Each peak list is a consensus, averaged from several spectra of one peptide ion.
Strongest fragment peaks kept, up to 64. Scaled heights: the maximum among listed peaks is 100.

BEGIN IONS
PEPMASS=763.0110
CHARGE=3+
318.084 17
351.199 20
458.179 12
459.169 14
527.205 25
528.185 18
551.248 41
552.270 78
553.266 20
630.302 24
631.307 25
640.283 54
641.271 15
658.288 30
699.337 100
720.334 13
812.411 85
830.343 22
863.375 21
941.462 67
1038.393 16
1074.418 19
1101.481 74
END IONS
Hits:
#1 NLDDSIGDDQLC[+57.0215]ELFSNFGK (highly likely)
Formula: C97H147N25O37S | Calculated monoisotopic mass: 2286.0110 Da | Bond coverage: 9 of 19
Peak labels:
351.199	y3+
552.270	y5+
699.337	y6+
812.411	y7+
941.462	y8+
1101.481	y9+
551.248	y9++
458.179	b4+
658.288	b6+
830.343	b8+
720.334	y12-H2O++
863.375	y15-NH3++
527.205	b5-H2O+
528.185	b5-NH3+
640.283	b6-H2O+
641.271	b6-NH3+
630.302	a6+
318.084	internal DDS
553.266	y5+ isotope

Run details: Organism(s): Zea mays. The fragmentation method was CID.